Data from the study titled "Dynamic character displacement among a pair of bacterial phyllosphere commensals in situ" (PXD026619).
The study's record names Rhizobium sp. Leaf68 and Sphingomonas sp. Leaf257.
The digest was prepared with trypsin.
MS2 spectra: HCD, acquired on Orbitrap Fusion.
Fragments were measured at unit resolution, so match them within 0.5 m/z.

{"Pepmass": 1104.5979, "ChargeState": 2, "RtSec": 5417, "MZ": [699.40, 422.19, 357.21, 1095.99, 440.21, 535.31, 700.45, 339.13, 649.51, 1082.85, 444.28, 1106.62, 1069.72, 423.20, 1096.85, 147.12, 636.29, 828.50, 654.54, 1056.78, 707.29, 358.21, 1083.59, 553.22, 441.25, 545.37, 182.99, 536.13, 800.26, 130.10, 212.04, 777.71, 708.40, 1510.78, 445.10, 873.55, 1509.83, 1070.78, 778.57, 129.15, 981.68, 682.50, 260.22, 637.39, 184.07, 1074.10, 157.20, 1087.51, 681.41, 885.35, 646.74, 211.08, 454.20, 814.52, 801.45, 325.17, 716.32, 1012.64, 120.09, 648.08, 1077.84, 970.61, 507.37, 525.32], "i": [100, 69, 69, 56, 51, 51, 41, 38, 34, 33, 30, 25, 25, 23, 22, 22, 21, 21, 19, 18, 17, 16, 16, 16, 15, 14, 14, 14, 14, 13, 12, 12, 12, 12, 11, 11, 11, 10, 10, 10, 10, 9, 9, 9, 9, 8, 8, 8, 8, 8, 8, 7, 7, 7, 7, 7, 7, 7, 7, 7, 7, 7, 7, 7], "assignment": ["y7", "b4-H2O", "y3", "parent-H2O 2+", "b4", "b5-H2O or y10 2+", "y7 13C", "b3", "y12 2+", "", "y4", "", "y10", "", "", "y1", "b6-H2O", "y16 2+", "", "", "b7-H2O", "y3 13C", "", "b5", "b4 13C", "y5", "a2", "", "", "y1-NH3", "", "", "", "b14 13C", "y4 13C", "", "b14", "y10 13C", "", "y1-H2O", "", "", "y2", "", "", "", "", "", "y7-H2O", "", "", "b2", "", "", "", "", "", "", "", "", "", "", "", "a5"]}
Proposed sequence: (pyro)-QVQTITAADLDRLTPGTSPLK, high, 99%
Modifications: cyclisation to pyroglutamate on the N-terminus; Chemical formula: C96H162N26O33; Error: +0.7 ppm; Matched intensity: 67%; Bonds covered: 12 of 20; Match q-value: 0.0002; From protein: TonB-dependent receptor (N4G62_11875, A0ABU5LS01); Order not shown by the fragments: Q1-V2, T6-D9, L10-D11, R12-T14, P15-G16